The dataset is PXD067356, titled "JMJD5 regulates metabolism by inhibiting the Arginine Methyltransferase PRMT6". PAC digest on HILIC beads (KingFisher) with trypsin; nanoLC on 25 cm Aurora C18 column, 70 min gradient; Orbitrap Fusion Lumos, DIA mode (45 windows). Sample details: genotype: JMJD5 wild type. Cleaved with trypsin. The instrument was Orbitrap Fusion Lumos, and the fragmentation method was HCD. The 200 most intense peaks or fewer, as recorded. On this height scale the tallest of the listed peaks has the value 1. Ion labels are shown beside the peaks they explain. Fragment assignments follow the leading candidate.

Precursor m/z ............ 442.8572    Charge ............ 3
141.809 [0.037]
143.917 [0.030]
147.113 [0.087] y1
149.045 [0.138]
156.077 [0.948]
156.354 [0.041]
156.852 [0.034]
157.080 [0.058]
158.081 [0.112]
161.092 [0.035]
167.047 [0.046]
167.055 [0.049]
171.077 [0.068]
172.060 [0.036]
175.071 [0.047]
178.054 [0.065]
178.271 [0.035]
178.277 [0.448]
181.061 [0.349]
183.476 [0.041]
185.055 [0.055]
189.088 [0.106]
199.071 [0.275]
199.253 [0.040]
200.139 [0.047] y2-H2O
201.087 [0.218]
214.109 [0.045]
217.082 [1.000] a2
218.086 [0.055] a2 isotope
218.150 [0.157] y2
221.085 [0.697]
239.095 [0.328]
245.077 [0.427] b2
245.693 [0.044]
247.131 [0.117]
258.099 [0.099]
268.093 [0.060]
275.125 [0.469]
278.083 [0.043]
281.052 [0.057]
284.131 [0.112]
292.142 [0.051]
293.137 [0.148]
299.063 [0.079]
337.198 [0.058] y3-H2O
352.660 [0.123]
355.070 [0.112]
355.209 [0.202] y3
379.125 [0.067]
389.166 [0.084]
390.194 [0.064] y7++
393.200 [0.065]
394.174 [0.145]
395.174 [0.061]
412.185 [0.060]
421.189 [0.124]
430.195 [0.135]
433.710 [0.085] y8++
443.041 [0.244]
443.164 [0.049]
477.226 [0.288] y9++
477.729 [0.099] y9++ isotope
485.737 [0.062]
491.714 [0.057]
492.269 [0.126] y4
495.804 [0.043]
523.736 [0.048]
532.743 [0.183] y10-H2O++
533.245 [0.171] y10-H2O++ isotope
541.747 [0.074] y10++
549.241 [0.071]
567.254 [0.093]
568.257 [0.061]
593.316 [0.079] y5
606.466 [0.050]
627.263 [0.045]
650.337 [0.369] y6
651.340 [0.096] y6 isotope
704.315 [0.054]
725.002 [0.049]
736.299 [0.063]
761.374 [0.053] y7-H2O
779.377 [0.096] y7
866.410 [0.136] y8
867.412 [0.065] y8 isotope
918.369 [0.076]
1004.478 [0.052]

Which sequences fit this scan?
DEESSEGTHHAK (0.95); else DEESSDATHHAK (0.05)
The fragments do not clearly separate these candidates.

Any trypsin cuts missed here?
No missed cleavages.

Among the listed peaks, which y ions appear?
y1, y2, y3, y4, y5, y6, y7, y8, y9 and y10.